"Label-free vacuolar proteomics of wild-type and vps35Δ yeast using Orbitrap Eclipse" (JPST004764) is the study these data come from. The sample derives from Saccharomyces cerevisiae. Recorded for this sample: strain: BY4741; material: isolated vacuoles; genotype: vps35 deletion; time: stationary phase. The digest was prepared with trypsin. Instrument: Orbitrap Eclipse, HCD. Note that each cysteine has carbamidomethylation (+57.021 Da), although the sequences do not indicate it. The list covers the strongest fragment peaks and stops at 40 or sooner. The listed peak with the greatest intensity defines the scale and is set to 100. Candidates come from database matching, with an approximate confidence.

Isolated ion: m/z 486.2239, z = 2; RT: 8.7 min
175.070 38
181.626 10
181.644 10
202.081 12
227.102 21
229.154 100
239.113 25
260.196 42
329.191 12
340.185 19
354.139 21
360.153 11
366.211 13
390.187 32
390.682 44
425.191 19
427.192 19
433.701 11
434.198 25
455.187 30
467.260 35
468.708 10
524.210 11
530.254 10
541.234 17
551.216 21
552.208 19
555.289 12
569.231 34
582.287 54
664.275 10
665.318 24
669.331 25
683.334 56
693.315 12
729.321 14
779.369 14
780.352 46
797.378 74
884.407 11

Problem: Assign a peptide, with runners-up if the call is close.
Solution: SSNTDTHPL
Chance of being right: 99%
Next best: nothing close

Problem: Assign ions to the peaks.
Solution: y2 = 229.154 | y7 = 797.378 | y6 = 683.334 | y5 = 582.287 | y7-NH3 = 780.352 | y7-NH3^2 = 390.682 | b2 = 175.070 | y4 = 467.260 | y7-H2O^2 = 390.187 | internal-TDTH = 455.187 | y8-NH3^2 = 434.198 | internal-TH = 239.113 | y6-H2O = 665.318 | internal-DTH = 354.139 | y7-H2O = 779.369 | y3 = 366.211 | internal-SN = 202.081 | y8-H2O^2 = 433.701 | y8 = 884.407